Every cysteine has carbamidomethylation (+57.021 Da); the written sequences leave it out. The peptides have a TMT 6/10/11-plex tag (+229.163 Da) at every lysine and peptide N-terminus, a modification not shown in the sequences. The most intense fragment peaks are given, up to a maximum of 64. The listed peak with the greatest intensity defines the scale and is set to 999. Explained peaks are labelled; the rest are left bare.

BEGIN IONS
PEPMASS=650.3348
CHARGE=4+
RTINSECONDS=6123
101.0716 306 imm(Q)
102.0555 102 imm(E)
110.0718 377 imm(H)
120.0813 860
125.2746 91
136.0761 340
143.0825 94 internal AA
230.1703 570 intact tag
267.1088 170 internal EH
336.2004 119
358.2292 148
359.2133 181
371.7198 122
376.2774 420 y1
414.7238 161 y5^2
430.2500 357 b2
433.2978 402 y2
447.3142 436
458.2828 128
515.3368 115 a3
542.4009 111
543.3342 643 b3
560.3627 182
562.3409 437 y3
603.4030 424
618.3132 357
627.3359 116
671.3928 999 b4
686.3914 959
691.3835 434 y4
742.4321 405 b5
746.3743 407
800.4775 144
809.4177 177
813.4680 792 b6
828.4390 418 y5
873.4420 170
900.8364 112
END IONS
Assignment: AEIQAALEEAEGSLEHEEGK (0.99)
Theoretical neutral mass: 2597.3226 Da | Error: -4.8 ppm | Backbone bonds with an ion: 10 of 19 | Measured neutral mass: 2597.310 Da | Order taken from the database: A1-E2, L7-E15

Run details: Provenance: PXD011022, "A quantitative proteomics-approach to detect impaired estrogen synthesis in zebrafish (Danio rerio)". The origin of the sample is Danio rerio. Sample conditions: material: liver; time: 21 days exposure. Digestion was done with trypsin. Measured on Q Exactive.